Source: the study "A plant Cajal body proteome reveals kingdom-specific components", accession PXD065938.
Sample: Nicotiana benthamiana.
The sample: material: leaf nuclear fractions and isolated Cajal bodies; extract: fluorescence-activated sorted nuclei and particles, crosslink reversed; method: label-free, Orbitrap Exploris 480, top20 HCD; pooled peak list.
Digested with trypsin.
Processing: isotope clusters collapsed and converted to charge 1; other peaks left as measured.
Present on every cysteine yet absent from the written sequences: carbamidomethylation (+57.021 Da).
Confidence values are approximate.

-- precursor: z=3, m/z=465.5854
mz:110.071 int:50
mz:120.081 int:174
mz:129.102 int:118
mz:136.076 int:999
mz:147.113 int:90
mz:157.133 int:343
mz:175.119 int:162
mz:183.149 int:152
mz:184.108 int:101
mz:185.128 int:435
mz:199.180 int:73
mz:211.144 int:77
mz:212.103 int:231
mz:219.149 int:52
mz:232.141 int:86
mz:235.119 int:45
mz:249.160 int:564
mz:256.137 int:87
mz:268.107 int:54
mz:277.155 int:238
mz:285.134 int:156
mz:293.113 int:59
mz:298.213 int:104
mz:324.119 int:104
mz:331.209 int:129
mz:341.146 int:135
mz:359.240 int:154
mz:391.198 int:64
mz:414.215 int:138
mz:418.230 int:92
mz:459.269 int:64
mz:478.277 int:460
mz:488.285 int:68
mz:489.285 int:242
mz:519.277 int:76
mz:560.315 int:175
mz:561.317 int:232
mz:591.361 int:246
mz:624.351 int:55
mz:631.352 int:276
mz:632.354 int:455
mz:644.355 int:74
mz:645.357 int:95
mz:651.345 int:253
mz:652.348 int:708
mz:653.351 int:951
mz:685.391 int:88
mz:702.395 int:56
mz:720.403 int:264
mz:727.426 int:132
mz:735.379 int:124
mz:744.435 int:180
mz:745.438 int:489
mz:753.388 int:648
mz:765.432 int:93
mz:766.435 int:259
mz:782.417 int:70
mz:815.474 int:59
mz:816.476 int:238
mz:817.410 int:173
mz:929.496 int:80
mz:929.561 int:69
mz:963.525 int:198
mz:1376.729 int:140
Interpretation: QGFVPLPHTPSSK - 90%
PTMs: none | Elemental formula: C64H99N17O18 | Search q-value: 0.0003 | Order not shown by the fragments: Q1-V4, P5-L6, P7-H8, P10-S12
Annotated peaks: {"147.11": "y1", "418.23": "y4", "519.28": "y5", "753.39": "y7", "963.53": "y9", "129.10": "y1-H2O", "735.38": "y7-H2O", "414.22": "b4-H2O", "624.35": "b6-H2O", "110.07": "immonium H", "120.08": "immonium F"}